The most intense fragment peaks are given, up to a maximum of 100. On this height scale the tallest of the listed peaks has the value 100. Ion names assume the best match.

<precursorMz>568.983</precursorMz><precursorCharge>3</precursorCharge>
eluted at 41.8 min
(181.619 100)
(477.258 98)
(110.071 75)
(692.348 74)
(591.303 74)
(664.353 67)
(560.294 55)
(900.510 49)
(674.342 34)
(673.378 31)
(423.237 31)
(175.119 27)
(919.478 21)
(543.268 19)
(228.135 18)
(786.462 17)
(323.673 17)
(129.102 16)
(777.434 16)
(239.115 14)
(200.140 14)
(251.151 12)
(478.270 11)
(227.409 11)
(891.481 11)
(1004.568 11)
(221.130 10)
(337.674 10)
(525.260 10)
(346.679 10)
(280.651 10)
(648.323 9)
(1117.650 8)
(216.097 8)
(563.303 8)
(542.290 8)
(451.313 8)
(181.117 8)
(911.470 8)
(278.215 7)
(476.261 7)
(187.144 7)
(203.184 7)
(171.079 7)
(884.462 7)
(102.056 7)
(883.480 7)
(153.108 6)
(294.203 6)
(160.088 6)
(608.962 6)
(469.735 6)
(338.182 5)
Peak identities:
175.12: y1
423.24: y3
560.29: y4
280.65: y4 2+
673.38: y5
786.46: y6
900.51: y7
477.26: b1
591.30: b2
692.35: b3
919.48: b5
542.29: y4-H2O
543.27: y4-NH3
883.48: y7-NH3
674.34: b3-H2O
664.35: a3
891.48: a5
563.30: parent-NH3 3+
200.14: IN-CO internal
216.10: NT internal
228.14: IN internal
239.12: HT internal
251.15: IH internal
110.07: Imm-H
Best candidate: [iTRAQ8plex]-D[Carbamidomethyl]NTINLIHTFR
Confidence: 0.90
Mods: an iTRAQ 8-plex tag on the N-terminus and carbamidomethylation on D1
Explained intensity: 69%
Backbone bonds with an ion: 9 of 10
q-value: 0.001

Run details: The sample derives from Capra hircus. Sample details: strain: Anhui white goat; material: ovary; itraq mix: prepubertal and pubertal ovaries. Cleavage enzyme: trypsin. Instrument | Q Exactive HF.